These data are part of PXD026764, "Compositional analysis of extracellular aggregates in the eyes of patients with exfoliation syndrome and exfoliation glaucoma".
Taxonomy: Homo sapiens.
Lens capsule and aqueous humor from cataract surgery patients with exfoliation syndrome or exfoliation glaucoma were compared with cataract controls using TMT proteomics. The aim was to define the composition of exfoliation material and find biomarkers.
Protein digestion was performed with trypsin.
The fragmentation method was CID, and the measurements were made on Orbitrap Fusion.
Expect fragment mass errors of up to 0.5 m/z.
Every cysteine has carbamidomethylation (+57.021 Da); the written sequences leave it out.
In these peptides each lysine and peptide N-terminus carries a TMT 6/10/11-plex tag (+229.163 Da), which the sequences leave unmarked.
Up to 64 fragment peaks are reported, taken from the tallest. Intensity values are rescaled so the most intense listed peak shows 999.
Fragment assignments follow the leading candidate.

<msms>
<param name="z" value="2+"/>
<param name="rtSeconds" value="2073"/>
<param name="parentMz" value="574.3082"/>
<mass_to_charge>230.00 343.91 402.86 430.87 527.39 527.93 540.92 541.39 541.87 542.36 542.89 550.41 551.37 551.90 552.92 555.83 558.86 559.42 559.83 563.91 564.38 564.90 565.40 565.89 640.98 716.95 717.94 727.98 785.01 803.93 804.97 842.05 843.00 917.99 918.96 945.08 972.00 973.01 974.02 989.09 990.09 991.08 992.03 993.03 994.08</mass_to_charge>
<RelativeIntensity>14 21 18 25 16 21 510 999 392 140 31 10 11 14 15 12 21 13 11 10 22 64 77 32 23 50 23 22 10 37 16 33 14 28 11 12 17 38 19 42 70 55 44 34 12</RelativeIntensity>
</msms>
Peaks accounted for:
| m/z | ion |
|---|---|
| 716.95 | y7 |
| 803.93 | y8 +S |
| 343.91 | b1 +N |
| 430.87 | b2 +S |
| 527.93 | b3 +P |
| 640.98 | b4 +L |
| 727.98 | b5 +S |
| 842.05 | b7 +GG |
| 973.01 | b8 +M |
| 564.90 | precursor-H2O^2+ |
| 717.94 | y7 M+1 |
| 804.97 | y8 M+1 |
| 843.00 | b7 M+1 |
| 974.02 | b8 M+1 |
Possible peptides:
1. NSPLSGGMR, 80%
Precursor neutral mass: 1146.602 Da